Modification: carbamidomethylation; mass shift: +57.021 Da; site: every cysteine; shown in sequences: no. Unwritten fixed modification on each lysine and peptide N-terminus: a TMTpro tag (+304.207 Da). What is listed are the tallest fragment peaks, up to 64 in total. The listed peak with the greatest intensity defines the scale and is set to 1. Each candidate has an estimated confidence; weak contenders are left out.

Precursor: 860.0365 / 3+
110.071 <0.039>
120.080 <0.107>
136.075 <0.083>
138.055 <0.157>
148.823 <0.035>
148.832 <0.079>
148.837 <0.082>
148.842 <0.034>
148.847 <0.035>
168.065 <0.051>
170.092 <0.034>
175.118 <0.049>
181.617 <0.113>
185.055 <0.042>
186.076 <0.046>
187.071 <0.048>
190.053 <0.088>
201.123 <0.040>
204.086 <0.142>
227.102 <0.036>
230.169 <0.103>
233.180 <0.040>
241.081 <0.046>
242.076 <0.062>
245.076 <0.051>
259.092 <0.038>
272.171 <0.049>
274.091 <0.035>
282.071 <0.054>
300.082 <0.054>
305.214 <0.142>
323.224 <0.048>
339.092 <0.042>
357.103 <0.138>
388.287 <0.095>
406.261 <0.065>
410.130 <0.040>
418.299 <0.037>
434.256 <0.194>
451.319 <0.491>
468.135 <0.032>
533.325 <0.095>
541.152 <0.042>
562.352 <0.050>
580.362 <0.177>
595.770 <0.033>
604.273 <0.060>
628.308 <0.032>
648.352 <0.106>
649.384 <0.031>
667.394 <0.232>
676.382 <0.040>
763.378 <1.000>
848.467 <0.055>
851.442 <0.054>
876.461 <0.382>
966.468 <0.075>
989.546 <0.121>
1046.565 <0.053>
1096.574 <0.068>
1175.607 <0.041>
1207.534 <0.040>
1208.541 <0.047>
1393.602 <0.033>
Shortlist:
1. EVDDILGEGS(+79.97)DDS(+79.97)DSEK (confidence 0.98)
PTMs: phosphorylation on S10 and phosphorylation on S13
Calculated monoisotopic mass: 2577.0905 Da
Intensity explained: 56%
Cleavages seen: 11 of 16
Source protein: RNA polymerase II subunit A C-terminal domain phosphatase (CTDP1, Q9Y5B0)
Organism: Homo sapiens
Measured neutral mass: 2577.088 Da
Residues whose order the peaks leave open: G9-D14
Peaks accounted for: 187.071 = internal GE, 305.214 = intact tag, 406.261 = a1, 434.256 = b1, 451.319 = y1, 533.325 = b2, 562.352 = y2-H2O, 580.362 = y2, 648.352 = b3, 649.384 = y3-H2O, 667.394 = y3, 763.378 = b4, 848.467 = a5, 851.442 = y5-H3PO4, 876.461 = b5, 966.468 = y6-H3PO4, 989.546 = b6, 1046.565 = b7, 1175.607 = b8

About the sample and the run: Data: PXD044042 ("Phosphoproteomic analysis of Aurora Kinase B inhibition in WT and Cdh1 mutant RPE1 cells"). The sample was taken from Homo sapiens. Recorded for this sample: strain: RPE1; material: cells; tmt mix: wild type and Cdh1 mutant, barasertib and untreated. Digestion was done with trypsin. These are HCD spectra acquired on Orbitrap Eclipse.